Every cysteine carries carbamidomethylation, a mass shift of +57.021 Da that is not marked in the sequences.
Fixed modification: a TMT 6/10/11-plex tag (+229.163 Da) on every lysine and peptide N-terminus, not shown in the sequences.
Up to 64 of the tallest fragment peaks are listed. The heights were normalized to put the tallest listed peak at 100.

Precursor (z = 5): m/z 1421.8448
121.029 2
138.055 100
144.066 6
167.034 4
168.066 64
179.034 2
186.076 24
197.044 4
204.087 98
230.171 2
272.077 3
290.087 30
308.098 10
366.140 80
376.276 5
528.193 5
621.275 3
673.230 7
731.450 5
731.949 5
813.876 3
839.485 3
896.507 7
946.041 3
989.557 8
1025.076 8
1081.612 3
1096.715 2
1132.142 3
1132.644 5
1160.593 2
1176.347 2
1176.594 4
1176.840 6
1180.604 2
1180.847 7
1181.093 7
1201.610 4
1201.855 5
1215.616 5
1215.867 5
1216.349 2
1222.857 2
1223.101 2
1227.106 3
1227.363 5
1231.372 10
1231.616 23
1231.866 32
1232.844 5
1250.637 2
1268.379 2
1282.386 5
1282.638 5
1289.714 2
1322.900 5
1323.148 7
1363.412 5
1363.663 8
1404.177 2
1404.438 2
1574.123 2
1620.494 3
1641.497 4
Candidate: EM[Oxidation]DIVFHEHQDNGTQDDSLTLASVNTDFAFSLYKK, glycosylated (about 2385 Da of glycan, composition uncertain), taking the precursor as the M+1 isotope peak
Confidence in the match: 90%
Competing matches: none
Observed mass: 7104.188 Da
Peak identities:
121.029 2 none
138.055 100 HexNAc fragment oxonium
144.066 6 HexNAc fragment oxonium
167.034 4 none
168.066 64 HexNAc-2H2O oxonium
179.034 2 none
186.076 24 HexNAc-H2O oxonium
197.044 4 none
204.087 98 HexNAc oxonium
230.171 2 tag ion
272.077 3 none
290.087 30 none
308.098 10 none
366.140 80 HexHexNAc oxonium
376.276 5 y1
528.193 5 Hex2HexNAc oxonium
621.275 3 b3
673.230 7 none
731.450 5 y8^2
731.949 5 y8^2 M+1
813.876 3 b11^2
839.485 3 y10^2
896.507 7 y11^2
946.041 3 y12^2
989.557 8 y13^2
1025.076 8 y14^2
1081.612 3 y15^2
1096.715 2 y5
1132.142 3 y16^2
1132.644 5 y16^2 M+1
1160.593 2 none
1176.347 2 none
1176.594 4 none
1176.840 6 none
1180.604 2 Y0^4
1180.847 7 Y0^4 M+1
1181.093 7 Y0^4 M+2
1201.610 4 y28^3
1201.855 5 none
1215.616 5 none
1215.867 5 none
1216.349 2 none
1222.857 2 none
1223.101 2 none
1227.106 3 none
1227.363 5 none
1231.372 10 Y1^4
1231.616 23 Y1^4 M+1
1231.866 32 Y1^4 M+2
1232.844 5 none
1250.637 2 none
1268.379 2 none
1282.386 5 none
1282.638 5 none
1289.714 2 y19^2
1322.900 5 none
1323.148 7 none
1363.412 5 none
1363.663 8 none
1404.177 2 none
1404.438 2 none
1574.123 2 none
1620.494 3 none
1641.497 4 Y1^3

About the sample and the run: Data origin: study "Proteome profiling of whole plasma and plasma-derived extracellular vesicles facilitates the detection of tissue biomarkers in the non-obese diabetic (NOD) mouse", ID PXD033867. Material from Mus musculus was analysed. Proteins were subjected to digestion with trypsin. Run on Q Exactive HF, fragmented with HCD.